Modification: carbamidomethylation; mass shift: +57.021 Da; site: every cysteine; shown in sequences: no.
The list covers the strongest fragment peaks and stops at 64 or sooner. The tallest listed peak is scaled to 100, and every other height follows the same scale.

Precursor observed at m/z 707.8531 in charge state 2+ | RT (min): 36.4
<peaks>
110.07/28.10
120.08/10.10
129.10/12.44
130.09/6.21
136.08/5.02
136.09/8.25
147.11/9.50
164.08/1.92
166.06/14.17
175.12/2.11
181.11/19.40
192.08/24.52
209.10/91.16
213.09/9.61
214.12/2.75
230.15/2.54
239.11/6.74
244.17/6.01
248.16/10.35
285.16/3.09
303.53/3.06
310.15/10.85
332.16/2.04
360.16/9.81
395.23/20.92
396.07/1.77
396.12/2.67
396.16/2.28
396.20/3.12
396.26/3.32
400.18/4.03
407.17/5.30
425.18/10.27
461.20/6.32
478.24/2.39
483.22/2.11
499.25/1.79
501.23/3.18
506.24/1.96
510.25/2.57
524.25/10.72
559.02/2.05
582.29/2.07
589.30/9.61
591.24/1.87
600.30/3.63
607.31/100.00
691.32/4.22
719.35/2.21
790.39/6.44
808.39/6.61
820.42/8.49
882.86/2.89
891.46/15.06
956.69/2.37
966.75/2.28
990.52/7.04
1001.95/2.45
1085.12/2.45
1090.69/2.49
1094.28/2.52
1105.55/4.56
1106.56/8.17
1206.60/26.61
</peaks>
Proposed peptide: AHTDVANVPDFTK
Confidence in the match: firm, 99%
Modifications: none
Precursor mass error: +2.0 ppm
Share of listed intensity explained: 79%
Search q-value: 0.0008
Observed mass: 1413.692 Da
Termini: one end was not made by the enzyme
Peak labels:
y1 +K 147.11
y2 +T 248.16
y3 +F 395.23
y4 +D 510.25
y5 +P 607.31
y7 +NV 820.42
y8 +A 891.46
y9 +V 990.52
y10 +D 1105.55
y11 +T 1206.60
b2 +AH 209.10
b3 +T 310.15
b4 +D 425.18
b5 +V 524.25
b8 +ANV 808.39
y1-H2O 129.10
y1-NH3 130.09
y2-H2O 230.15
y5-H2O 589.30
b4-H2O 407.17
b5-H2O 506.24
b7-H2O 691.32
b8-H2O 790.39
a2 181.11
internal PD 213.09
internal NV 214.12
internal HT 239.11
internal VAN 285.16
internal PDF 360.16
internal DVAN 400.18
internal PDFT 461.20
imm(H) 110.07
imm(F) 120.08

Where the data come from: Source organism: Schistosoma mansoni. Sample details: material: esophageal fragment; time: adult, 45 days after mouse infection. The sample was digested using trypsin.